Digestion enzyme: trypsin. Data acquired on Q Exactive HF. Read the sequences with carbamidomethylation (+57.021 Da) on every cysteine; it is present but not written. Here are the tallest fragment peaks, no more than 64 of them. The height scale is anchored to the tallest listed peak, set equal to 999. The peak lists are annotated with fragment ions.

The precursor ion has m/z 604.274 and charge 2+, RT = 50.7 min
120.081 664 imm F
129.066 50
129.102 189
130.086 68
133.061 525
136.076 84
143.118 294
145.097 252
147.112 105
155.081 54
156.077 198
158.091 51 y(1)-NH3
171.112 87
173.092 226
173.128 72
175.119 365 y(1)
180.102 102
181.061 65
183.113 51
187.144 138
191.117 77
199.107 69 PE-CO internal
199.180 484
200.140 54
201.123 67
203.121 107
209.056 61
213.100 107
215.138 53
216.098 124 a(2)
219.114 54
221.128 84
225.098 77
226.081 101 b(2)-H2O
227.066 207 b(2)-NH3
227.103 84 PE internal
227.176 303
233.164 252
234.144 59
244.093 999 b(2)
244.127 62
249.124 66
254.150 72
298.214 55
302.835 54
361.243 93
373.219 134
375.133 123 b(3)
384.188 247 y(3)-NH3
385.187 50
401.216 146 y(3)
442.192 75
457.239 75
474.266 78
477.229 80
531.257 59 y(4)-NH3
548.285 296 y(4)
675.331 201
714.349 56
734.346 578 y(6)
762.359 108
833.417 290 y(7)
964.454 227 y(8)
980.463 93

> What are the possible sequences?
DQMVGEFPER (prob. 99%)
Apparently also in the isolation window: LLAFSPTNESK, 2+, precursor 603.82. Ions: y(1) (147.112); b(2) (227.176); y(2) (234.144); b(3) (298.214); y(4) (477.229); y(6) (675.331); y(7) (762.359); y(9) (980.463)